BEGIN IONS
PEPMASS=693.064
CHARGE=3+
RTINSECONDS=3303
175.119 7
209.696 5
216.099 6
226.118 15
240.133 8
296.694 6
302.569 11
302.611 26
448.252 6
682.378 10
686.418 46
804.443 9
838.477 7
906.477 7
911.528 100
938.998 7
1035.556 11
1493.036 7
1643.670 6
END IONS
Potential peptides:
#1 SNKPAAIGVGASLPQPTISLR - probable
Bonds covered: 5 of 20; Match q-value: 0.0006; Protein match: Glucose-6-phosphate 1-epimerase (ASPBRDRAFT_55782, A0A1L9UHH0); Organism: Aspergillus brasiliensis; Precursor neutral mass: 2076.170 Da
Annotation:
- 175.119: y1
- 686.418: y6
- 911.528: y8
- 838.477: b9
- 448.252: b10^2+
- 1035.556: b12-18
- 216.099: GAS internal
- 226.118: PQ internal
- 240.133: PAA internal

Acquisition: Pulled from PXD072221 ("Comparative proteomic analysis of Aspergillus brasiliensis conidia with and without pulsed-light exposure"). The sample was obtained from Aspergillus brasiliensis CBS 101740. Recorded for this sample: strain: CBS 101740; material: conidia; treatment: untreated control; dose: 0 J/cm2. Proteins were subjected to digestion with trypsin. Run on Q Exactive HF.